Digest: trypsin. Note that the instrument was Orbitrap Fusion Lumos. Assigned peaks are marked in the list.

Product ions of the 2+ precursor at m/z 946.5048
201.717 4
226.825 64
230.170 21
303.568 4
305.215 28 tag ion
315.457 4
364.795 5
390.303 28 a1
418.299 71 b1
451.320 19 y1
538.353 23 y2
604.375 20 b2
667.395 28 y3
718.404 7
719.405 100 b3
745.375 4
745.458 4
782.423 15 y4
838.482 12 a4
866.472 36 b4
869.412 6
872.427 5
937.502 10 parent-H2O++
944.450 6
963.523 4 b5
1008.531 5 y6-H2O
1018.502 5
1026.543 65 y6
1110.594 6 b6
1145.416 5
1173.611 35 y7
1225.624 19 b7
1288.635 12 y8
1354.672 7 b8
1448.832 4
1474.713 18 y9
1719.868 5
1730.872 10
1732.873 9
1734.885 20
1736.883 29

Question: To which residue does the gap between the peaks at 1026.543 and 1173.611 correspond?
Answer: The difference is 147.068, which corresponds to phenylalanine (F), residue mass 147.068.

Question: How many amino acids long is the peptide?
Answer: A total of 10 residues.

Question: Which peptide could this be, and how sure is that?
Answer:
1. (+304.21)-IWDFPFDESK(+304.21), probability 99%

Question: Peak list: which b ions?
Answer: b1, b2, b3, b4, b5, b6, b7 and b8.

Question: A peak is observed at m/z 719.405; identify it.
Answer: The m/z 719.405 peak is b3, meaning the first 3 residues (IWD), charge 1+.

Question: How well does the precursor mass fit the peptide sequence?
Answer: Theory gives m/z 946.5079; the error is then -3.3 ppm.